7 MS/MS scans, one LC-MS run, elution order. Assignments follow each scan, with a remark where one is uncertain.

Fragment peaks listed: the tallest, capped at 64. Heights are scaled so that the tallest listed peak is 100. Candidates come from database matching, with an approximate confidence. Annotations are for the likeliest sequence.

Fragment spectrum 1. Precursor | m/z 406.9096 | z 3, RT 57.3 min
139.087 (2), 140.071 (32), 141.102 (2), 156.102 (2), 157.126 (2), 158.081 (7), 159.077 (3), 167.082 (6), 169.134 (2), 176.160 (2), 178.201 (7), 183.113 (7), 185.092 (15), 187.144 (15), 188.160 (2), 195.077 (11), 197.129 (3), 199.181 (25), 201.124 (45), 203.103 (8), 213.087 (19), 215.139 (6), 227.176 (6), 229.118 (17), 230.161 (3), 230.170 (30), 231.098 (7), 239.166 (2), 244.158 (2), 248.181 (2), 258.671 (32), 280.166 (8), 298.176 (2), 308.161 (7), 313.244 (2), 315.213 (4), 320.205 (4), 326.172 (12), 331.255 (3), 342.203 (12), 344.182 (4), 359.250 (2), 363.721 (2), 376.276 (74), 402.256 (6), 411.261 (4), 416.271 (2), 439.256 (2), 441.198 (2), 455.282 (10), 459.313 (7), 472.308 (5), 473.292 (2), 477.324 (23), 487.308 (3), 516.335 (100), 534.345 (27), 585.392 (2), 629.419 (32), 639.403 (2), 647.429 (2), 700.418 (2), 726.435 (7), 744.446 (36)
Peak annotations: 376.276 y1+ +K[+229.1629] | 477.324 y2+ +T | 239.166 y2++ | 534.345 y3+ +G | 647.429 y4+ +L | 231.098 b2+ +ET | 344.182 b3+ +L | 359.250 y1-NH3+ | 459.313 y2-H2O+ | 230.161 y2-H2O++ | 516.335 y3-H2O+ | 258.671 y3-H2O++ | 629.419 y4-H2O+ | 315.213 y4-H2O++ | 744.446 y5-H2O+ | 213.087 b2-H2O+ | 326.172 b3-H2O+ | 439.256 b4-H2O+ | 203.103 a2+ | 159.077 int. GT | 187.144 int. TL-CO | 197.129 int. TL-H2O | 199.181 int. LI-CO | 201.124 int. ID-CO | 215.139 int. TL | 227.176 int. LI | 229.118 int. ID | 342.203 int. LID | 230.170 cleaved tag
Proposed sequence: ETLIDLGTK[+229.1629]
Probability: 99%
Could also be: -
Calculated mass: 1217.7070 Da

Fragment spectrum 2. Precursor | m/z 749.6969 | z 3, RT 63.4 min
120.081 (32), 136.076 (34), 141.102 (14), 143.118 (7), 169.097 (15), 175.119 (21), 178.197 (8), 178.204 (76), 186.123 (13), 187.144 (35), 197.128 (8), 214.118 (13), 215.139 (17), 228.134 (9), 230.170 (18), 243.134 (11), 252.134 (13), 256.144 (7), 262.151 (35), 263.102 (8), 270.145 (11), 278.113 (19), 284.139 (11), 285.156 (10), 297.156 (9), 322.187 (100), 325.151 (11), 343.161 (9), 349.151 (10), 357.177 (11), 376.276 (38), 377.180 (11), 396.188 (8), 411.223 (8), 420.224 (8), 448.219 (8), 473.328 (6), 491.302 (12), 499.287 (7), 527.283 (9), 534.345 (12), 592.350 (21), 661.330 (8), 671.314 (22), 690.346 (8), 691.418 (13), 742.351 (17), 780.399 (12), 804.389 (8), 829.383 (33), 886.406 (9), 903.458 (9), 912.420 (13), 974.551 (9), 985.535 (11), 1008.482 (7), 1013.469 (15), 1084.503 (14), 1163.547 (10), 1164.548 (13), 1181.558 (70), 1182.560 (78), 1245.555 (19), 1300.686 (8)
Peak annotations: 175.119 y1+ +R | 322.187 y2+ +F | 671.314 y5+ +SFD | 742.351 y6+ +A | 829.383 y7+ +S | 1245.555 y11+ | 243.134 b2+ +LE | 357.177 b4+ +GG | 527.283 b6+ +VA | 690.346 b7+ +Y | 804.389 b8+ +N | 903.458 b9+ +V | 912.420 y8-CH4SO+ | 1013.469 y9-CH4SO+ | 1084.503 y10-CH4SO+ | 1181.558 y11-CH4SO+ | 215.139 a2+ | 499.287 a6+ | 214.118 int. GGV | 228.134 int. GVA | 252.134 int. PAT-H2O | 270.145 int. PAT | 285.156 int. GGVA | 343.161 int. EGGV | 349.151 int. AYN | 377.180 int. YNV | 448.219 int. VAYN | 120.081 imm. F | 136.076 imm. Y | 1182.560 y11-CH4SO+ iso1
Proposed sequence: LEGGVAYNVVPATM[+15.9949]SASFDFR
Probability: 98%
Could also be: -
Calculated mass: 2246.0678 Da

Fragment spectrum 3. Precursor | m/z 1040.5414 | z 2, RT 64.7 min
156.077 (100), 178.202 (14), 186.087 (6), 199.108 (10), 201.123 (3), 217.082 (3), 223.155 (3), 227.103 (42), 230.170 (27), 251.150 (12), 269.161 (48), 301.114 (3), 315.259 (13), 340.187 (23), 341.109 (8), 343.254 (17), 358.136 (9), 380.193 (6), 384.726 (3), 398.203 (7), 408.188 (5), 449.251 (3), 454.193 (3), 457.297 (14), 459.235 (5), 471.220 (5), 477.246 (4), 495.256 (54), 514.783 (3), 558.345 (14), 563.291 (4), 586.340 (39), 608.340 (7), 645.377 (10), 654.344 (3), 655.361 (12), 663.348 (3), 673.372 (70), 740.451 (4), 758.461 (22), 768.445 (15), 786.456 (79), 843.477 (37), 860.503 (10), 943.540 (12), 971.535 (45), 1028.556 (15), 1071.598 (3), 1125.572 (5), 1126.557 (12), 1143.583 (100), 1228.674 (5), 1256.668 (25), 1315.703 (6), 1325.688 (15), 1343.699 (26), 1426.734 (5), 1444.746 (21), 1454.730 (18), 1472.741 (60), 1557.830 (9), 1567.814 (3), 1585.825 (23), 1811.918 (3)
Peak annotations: 156.077 y1+ +H | 269.161 y2+ +L | 398.203 y3+ +E | 495.256 y4+ +P | 608.340 y5+ +L | 343.254 b1+ +[+229.1629]-I | 457.297 b2+ +N | 586.340 b3+ +E | 673.372 b4+ +S | 786.456 b5+ +I | 843.477 b6+ +G | 971.535 b7+ +Q | 1028.556 b8+ +G | 1143.583 b9+ +D | 1256.668 b10+ +L | 1343.699 b11+ +S | 1472.741 b12+ +E | 1585.825 b13+ +L | 1811.918 b15+ +PE | 251.150 y2-H2O+ | 380.193 y3-H2O+ | 477.246 y4-H2O+ | 655.361 b4-H2O+ | 768.445 b5-H2O+ | 1125.572 b9-H2O+ | 1126.557 b9-NH3+ | 1325.688 b11-H2O+ | 1454.730 b12-H2O+ | 1567.814 b13-H2O+ | 315.259 a1+ | 558.345 a3+ | 645.377 a4+ | 758.461 a5+ | 943.540 a7+ | 1228.674 a10+ | 1315.703 a11+ | 1444.746 a12+ | 1557.830 a13+ | 186.087 int. GQ | 199.108 int. PE-CO | 201.123 int. SI | 217.082 int. ES | 227.103 int. PE | 301.114 int. QGD | 340.187 int. ELP | 358.136 int. GQGD | 230.170 cleaved tag
Proposed sequence: [+229.1629]-INESIGQGDLSELPELH
Probability: 99%
Could also be: -
Calculated mass: 2079.0687 Da

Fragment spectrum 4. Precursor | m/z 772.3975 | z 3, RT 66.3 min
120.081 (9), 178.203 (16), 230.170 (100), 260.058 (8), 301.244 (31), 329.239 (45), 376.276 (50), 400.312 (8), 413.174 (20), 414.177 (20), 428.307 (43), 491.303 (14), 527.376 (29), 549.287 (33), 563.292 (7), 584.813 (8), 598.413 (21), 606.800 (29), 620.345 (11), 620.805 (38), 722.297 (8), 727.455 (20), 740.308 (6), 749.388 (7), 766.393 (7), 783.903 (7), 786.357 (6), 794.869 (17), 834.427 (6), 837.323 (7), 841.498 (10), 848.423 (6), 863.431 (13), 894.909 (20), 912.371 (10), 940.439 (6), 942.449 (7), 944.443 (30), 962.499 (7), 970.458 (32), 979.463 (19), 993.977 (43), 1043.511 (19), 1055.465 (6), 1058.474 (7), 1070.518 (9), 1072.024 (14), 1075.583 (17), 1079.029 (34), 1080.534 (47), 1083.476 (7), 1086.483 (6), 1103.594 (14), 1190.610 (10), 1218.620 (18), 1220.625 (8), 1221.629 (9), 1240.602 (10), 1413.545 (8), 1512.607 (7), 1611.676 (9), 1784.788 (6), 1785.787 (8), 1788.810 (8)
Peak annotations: 376.276 y1+ +K[+229.1629] | 491.303 y2+ +D | 620.345 y3+ +E | 749.388 y4+ +E | 863.431 y5+ +N | 962.499 y6+ +V | 1075.583 y7+ +I | 606.800 y8++ +D[+21.9819] | 794.869 y11++ +NFD | 1788.810 y13+ +AE | 894.909 y13++ | 944.443 y14++ +V | 993.977 y15++ +V | 329.239 b1+ +[+229.1629]-V | 428.307 b2+ +V | 527.376 b3+ +V | 598.413 b4+ +A | 727.455 b5+ +E | 841.498 b6+ +N | 1103.594 b8+ +FD | 1240.602 b9+ +D[+21.9819] | 786.357 y11-NH3++ | 301.244 a1+ | 400.312 a2+ | 766.393 prec-H2O+++ | 120.081 imm. F | 230.170 cleaved tag
Proposed sequence: [+229.1629]-VVVAENFDDIVNEEDK[+229.1629] + a sodium ion in place of a proton (+21.982 Da) (site open)
Probability: 90%
Could also be: -

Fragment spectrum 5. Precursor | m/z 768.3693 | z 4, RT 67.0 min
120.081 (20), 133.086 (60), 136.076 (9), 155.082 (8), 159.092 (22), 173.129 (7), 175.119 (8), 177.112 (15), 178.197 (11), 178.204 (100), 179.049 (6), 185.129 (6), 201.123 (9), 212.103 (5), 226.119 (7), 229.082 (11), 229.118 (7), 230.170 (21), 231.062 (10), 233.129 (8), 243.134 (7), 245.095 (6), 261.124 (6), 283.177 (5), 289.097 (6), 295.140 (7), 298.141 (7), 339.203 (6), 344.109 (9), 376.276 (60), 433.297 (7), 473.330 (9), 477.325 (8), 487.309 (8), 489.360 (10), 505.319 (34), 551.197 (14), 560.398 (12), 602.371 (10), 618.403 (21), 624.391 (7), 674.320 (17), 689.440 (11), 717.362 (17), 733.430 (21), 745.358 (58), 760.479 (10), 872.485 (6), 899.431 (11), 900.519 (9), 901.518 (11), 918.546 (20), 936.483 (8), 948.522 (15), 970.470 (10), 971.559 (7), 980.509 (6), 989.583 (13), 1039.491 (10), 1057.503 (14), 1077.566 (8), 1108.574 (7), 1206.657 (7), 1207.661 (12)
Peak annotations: 376.276 y1+ +K[+229.1629] | 505.319 y2+ +E | 618.403 y3+ +L | 733.430 y4+ +D | 948.522 y6+ +SQ | 1077.566 y7+ +E | 674.320 b4+ | 745.358 b5+ +A | 899.431 b7+ +PG | 970.470 b8+ +A | 1057.503 b9+ +S | 487.309 y2-H2O+ | 1039.491 b9-H2O+ | 717.362 a5+ | 226.119 int. GAP | 289.097 int. AC[+57.0215]G | 120.081 imm. F | 159.092 imm. W | 230.170 cleaved tag
Proposed sequence: [+229.1629]-EEEGAPGASWAC[+57.0215]GFSNLESQDLEK[+229.1629] isolated at M+1
Probability: 90%
Could also be: -
Calculated mass: 3068.4439 Da

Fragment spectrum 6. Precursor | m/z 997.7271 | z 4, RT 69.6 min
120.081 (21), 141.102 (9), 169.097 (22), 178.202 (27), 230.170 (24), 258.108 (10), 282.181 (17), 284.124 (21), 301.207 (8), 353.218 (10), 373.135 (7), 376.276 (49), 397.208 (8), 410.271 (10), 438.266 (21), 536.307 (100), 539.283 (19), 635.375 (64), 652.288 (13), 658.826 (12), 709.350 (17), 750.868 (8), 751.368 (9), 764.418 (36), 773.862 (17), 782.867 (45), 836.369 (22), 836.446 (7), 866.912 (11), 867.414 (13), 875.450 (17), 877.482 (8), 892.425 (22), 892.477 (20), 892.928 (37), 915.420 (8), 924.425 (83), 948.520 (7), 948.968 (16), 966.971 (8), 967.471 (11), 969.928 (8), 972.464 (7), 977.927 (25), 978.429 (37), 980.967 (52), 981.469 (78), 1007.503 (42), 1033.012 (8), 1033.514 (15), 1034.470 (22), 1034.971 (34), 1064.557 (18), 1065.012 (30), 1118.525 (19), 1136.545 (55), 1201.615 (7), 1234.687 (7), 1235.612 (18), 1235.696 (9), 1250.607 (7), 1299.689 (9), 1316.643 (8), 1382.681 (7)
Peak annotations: 376.276 y1+ +K[+229.1629] | 536.307 y2+ +C[+57.0215] | 635.375 y3+ +V | 764.418 y4+ +E | 892.477 y5+ +Q | 1007.503 y6+ +D | 1136.545 y7+ +E | 1235.612 y8+ +V | 1382.681 y9+ +F | 301.207 b1+ +[+229.1629]-A | 438.266 b2+ +H | 836.369 b12++ | 977.927 b15++ +PAD | 652.288 b15+++ | 1034.470 b16++ +L | 875.450 y5-NH3+ | 410.271 a2+ | 141.102 int. PA-CO | 169.097 int. PA | 258.108 int. QE | 282.181 int. LPA | 284.124 int. PAD | 353.218 int. PAIA | 373.135 int. EDQ | 397.208 int. PADL | 539.283 int. PAIAAD | 120.081 imm. F | 230.170 cleaved tag | 978.429 b15++ iso1 | 1034.971 b16++ iso1
Proposed sequence: [+229.1629]-AHC[+57.0215]LSEVEH[+15.9949]DTM[+15.9949]PADLPAIAADFVEDQEVC[+57.0215]K[+229.1629]
Probability: 60%
Could also be: anything else (40%)

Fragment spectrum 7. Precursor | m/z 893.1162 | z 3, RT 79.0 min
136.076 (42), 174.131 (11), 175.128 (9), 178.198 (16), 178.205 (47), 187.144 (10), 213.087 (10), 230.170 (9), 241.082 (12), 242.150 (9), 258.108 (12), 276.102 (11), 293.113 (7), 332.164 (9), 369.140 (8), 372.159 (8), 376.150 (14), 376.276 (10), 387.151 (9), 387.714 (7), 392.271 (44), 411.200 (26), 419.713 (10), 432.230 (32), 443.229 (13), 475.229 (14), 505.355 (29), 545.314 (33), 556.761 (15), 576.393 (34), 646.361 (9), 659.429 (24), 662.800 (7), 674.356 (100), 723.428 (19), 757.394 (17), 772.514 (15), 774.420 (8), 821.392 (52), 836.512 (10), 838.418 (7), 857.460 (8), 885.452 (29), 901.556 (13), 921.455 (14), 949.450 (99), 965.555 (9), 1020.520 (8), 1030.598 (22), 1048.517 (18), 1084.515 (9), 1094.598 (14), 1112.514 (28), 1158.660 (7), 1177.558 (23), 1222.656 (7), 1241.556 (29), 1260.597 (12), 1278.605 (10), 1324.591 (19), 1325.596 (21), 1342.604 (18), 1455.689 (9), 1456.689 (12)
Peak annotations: 376.276 y1+ +K[+229.1629] | 723.428 y4+ +M[+31.9898]AL | 836.512 y5+ +L | 965.555 y6+ +E | 1094.598 y7+ +E | 1222.656 y8+ +Q | 432.230 b2+ +[+229.1629]-SD | 545.314 b3+ +L | 674.356 b4+ +E | 821.392 b5+ +M[+15.9949] | 949.450 b6+ +Q | 1112.514 b7+ +Y | 1241.556 b8+ +E | 1342.604 b9+ +T | 1455.689 b10+ +L | 774.420 y11-H2O++ | 757.394 b5-CH4SO+ | 885.452 b6-CH4SO+ | 1048.517 b7-CH4SO+ | 1177.558 b8-CH4SO+ | 1278.605 b9-CH4SO+ | 1324.591 b9-H2O+ | 646.361 a4+ | 921.455 a6+ | 1084.515 a7+ | 242.150 int. LQ | 258.108 int. QE | 276.102 int. M[+15.9949]Q | 293.113 int. YE | 369.140 int. QEE-H2O | 387.151 int. QEE | 136.076 imm. Y | 230.170 cleaved tag | 1325.596 b9-H2O+ iso1 | 1456.689 b10+ iso1
Proposed sequence: [+229.1629]-SDLEM[+15.9949]QYETLQEELM[+31.9898]ALK[+229.1629]
Probability: 85%
Could also be: anything else (15%)
Calculated mass: 2676.3280 Da

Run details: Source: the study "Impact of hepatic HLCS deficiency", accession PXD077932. Source organism: Mus musculus. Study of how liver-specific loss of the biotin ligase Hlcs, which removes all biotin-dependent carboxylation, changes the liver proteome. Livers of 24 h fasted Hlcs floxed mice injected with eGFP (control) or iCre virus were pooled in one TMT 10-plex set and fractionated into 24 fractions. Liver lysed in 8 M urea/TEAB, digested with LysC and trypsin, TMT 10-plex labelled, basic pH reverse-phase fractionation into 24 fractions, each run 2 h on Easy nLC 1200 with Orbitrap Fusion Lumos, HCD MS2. Recorded for this sample: run type: fraction series; material: liver; genotype: Hlcs floxed; time: 24 h fasted; tmt mix: eGFP-injected control and iCre-injected Hlcs liver knockout; fraction: 18. Digest: trypsin. Spectra were recorded on Orbitrap Fusion Lumos using HCD fragmentation.